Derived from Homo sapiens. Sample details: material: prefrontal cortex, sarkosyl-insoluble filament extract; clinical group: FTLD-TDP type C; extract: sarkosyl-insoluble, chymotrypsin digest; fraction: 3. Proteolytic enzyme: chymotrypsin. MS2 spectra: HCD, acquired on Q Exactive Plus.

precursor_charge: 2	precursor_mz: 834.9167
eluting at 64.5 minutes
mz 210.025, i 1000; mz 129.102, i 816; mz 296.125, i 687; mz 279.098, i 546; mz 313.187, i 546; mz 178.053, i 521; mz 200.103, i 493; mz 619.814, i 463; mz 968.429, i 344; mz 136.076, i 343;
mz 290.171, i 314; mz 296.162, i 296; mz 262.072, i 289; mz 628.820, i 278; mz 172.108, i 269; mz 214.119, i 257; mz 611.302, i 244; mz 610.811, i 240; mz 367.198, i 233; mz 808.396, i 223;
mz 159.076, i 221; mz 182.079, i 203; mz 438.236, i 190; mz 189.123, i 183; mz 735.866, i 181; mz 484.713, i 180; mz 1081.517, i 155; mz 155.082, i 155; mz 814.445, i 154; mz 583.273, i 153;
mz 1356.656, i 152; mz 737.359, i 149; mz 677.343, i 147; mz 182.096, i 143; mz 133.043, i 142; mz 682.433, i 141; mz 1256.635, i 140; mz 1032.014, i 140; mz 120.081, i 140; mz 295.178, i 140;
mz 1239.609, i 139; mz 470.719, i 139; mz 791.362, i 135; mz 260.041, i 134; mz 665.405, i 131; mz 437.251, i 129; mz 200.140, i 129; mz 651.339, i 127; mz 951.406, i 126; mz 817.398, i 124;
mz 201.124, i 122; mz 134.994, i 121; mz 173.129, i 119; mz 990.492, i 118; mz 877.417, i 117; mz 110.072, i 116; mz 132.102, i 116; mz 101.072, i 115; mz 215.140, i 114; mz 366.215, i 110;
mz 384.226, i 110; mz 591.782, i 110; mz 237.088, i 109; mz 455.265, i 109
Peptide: QAIAAKVGMDSTTVNY
Confidence in the match: 0.90
Close rivals: none
Molecular formula: C71H117N19O25S
Share of listed intensity explained: 38%
Bonds covered: 7 of 15
Protein match: Sorting nexin-27 (SNX27, Q96L92)
Residues: 302-317
Taxon: Homo sapiens
Precursor neutral mass: 1667.819 Da
Stretches of unproven order: Q1-A2, K6-V7, G8-V14
Labelled peaks: 101.07 a1, 136.08 imm. Y, 172.11 a2, 182.08 y1, 200.10 b2, 279.10 y2-NH3, 295.18 b3-H2O, 296.13 y2, 296.16 b3-NH3, 313.19 b3, 366.22 b4-H2O, 367.20 b4-NH3, 384.23 b4, 437.25 b5-H2O, 438.24 b5-NH3, 455.27 b5, 628.82 b13-H2O++, 665.41 b7-NH3, 682.43 b7, 735.87 b15-NH3++, 1256.64 b13-H2O, 1356.66 y13